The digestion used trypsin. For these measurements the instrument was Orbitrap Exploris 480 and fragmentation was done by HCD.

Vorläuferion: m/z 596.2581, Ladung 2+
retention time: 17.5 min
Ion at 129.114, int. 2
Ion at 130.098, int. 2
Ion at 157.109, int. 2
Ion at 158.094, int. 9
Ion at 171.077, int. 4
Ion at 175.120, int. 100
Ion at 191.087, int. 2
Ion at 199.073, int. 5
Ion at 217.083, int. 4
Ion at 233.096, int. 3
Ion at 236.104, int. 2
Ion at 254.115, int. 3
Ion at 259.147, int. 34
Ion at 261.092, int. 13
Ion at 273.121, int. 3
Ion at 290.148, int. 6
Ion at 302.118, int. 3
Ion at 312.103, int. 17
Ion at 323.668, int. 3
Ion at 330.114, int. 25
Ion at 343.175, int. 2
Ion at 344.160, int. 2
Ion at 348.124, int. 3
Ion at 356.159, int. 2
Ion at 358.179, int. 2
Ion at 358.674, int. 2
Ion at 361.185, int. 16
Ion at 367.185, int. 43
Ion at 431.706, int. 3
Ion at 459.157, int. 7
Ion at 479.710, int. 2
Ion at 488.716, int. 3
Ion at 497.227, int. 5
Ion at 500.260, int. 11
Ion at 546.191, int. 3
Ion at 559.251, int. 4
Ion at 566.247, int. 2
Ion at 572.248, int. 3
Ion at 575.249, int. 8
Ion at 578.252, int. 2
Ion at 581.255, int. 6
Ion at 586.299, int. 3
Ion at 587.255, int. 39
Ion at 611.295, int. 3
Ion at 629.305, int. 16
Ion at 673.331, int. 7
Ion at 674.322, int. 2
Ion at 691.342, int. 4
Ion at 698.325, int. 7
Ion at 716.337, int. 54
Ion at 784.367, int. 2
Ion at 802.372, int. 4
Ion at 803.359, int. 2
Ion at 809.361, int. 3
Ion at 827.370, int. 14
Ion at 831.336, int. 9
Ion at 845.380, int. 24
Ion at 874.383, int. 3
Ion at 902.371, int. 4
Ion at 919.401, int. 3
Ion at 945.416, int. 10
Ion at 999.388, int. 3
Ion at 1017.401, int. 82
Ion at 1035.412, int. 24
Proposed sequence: (-17.03)-QSMESERADR
ID confidence: very strong
Other contenders: none found
Theoretical neutral mass: 1190.4986 Da | Precursor mass error: +2.6 ppm | Bonds covered: 7 of 9 | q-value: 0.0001 | Neutral mass: 1190.502 Da | Residues the ladder does not order: Q1-S2, E6-R7
What each peak is: 175.120 [y1], 290.148 [y2], 361.185 [y3], 323.668 [y5++], 367.185 [y6++], 431.706 [y7++], 497.227 [y8++], 199.073 [b2], 330.114 [b3], 459.157 [b4], 546.191 [b5], 831.336 [b7], 902.371 [b8], 1017.401 [b9], 157.109 [y1-H2O], 158.094 [y1-NH3], 273.121 [y2-NH3], 343.175 [y3-H2O], 344.160 [y3-NH3], 500.260 [y4-NH3], 629.305 [y5-NH3], 716.337 [y6-NH3], 358.179 [y6-H2O++], 358.674 [y6-NH3++], 845.380 [y7-NH3], 488.716 [y8-NH3++], 312.103 [b3-H2O], 999.388 [b9-H2O], 171.077 [a2], 302.118 [a3], 874.383 [a8], 587.255 [parent-H2O++], 217.083 [int. ES], 233.096 [int. ME-CO], 261.092 [int. ME], 348.124 [int. SME], 129.114 [imm. R]